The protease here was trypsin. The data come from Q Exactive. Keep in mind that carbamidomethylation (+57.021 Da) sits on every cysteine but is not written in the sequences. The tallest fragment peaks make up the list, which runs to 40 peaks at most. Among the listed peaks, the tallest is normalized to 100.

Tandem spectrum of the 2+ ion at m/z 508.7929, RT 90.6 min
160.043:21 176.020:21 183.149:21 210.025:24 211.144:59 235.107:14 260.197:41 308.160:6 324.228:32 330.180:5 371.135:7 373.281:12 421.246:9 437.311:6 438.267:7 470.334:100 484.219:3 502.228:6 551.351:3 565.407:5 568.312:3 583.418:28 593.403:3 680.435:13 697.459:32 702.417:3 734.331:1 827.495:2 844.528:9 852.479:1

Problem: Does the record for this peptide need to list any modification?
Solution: None.

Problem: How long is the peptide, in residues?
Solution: It contains 9 residues.

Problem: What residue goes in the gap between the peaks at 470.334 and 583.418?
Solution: Peak-to-peak difference 113.084; matches leucine or isoleucine (L/I), residue mass 113.084.

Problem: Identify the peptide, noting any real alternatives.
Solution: GDFNLPLIK (99%)

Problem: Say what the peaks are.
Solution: 183.15 is int. LP-CO | 211.14 is int. LP | 260.20 is y2 | 324.23 is int. LPL | 373.28 is y3 | 437.31 is int. LPLI | 438.27 is int. NLPL | 470.33 is y4 | 583.42 is y5 | 680.44 is y6-NH3 | 697.46 is y6 | 827.50 is y7-NH3 | 844.53 is y7

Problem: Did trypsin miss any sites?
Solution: Missed sites: 0.

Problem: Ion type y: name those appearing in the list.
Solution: y2, y3, y4, y5, y6 and y7.